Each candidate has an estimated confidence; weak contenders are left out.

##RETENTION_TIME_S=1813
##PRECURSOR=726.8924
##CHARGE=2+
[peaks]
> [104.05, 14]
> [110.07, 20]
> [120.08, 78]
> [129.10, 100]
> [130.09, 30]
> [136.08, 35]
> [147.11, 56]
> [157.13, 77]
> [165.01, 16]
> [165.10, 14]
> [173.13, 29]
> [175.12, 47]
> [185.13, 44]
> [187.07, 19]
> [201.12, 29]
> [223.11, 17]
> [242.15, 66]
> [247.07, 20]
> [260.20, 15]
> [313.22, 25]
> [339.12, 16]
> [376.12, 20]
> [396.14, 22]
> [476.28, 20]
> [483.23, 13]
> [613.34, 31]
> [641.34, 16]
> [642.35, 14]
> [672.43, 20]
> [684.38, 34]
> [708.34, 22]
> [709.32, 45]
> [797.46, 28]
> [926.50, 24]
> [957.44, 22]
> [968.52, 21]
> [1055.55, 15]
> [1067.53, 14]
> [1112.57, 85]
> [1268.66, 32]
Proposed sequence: AIGVGEELAHTSLR, probability 99%
Molecular formula: C62H105N19O21 | Monoisotopic mass: 1451.7732 Da | Mass error: -2.1 ppm | Explained intensity: 47% | Cleavages seen: 10 of 13 | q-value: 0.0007 | Measured neutral mass: 1451.770 Da
Ions assigned:
110.07	Imm-H
157.13	a2
173.13	int SL-CO
175.12	y1
185.13	b2
187.07	int GE
201.12	int SL
242.15	b3
476.28	y4
613.34	y5
684.38	y6
797.46	y7
926.50	y8
1055.55	y9
1112.57	y10
1268.66	y12

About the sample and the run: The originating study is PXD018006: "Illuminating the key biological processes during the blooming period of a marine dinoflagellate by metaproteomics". The biological material was derived from Prorocentrum donghaiense. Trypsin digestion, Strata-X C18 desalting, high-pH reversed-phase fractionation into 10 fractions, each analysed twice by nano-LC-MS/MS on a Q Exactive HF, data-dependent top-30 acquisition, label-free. Recorded for this sample: material: cells (field phytoplankton); setting: coastal sea, dinoflagellate bloom area; extract: tryptic peptides, high-pH reversed-phase fraction. Proteins were subjected to digestion with trypsin. Fragmentation by HCD; spectra measured on Q Exactive HF.